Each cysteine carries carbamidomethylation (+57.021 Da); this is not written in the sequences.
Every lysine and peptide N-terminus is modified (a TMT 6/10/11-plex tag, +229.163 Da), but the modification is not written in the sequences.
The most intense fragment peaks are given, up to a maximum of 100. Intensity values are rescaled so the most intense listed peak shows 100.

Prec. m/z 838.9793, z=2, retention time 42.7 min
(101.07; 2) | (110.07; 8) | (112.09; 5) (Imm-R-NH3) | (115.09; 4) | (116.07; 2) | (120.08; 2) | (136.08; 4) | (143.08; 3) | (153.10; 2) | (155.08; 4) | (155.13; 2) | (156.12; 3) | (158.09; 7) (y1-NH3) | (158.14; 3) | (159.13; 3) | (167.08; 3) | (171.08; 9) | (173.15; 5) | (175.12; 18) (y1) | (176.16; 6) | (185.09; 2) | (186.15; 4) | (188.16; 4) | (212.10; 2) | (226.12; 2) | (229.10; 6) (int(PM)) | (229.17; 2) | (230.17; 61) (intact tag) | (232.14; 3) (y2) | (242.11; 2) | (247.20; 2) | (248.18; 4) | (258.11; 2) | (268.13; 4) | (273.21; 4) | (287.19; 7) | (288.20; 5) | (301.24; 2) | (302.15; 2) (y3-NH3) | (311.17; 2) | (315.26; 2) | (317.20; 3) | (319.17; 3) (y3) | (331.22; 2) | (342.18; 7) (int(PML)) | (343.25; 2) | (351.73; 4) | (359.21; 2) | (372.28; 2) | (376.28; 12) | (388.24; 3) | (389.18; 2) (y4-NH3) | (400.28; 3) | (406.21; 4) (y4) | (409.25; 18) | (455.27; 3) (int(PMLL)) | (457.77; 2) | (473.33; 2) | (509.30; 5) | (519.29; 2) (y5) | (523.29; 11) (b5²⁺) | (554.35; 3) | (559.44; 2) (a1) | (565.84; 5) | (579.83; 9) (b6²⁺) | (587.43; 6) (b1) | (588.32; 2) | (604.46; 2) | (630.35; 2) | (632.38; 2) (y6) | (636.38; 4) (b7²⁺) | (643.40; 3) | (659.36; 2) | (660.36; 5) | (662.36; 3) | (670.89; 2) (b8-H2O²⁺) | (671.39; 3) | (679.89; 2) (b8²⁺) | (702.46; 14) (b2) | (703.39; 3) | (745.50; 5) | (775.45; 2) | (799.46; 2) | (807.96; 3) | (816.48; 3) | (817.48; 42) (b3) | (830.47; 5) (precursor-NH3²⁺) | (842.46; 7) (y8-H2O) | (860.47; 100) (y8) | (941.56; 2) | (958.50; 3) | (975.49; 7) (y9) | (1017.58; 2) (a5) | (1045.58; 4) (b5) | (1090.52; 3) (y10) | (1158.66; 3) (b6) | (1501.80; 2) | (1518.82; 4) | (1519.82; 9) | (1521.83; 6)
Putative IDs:
1. KDDPMLLSSGR, high
Modified residues: only the fixed ones
Elemental formula: C66[13C]8H127N17[15N]2O22S
Precursor error: +6.4 ppm
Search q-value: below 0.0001
Source protein: Protein-L-isoaspartate(D-aspartate) O-methyltransferase (Pcmt1, P23506)
Location: 125-135
Protein's organism: Mus musculus
Neutral mass: 1675.944 Da

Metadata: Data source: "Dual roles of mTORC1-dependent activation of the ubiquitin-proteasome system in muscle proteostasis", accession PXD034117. Taxonomy: Mus musculus. Recorded for this sample: material: skeletal muscle. Enzyme: trypsin. The measurements were made on Q Exactive HF.